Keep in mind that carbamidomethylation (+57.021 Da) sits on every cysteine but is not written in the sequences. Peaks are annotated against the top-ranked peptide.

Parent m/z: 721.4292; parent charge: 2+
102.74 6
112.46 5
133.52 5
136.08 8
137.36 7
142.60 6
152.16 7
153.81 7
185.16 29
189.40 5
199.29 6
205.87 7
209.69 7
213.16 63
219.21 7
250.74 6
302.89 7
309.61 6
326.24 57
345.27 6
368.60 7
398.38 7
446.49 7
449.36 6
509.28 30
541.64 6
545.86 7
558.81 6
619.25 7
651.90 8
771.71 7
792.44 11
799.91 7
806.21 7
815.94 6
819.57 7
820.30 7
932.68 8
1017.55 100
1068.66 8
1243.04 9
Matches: unassigned

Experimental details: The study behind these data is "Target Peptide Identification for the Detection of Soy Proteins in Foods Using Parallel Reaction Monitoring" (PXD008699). This one is from Glycine max. The sample: material: seed (soy ingredient); extract: Tris-HCl urea DTT PVPP buffer, tryptic digest. Protease: trypsin. Instrument: Q Exactive; fragmentation: HCD.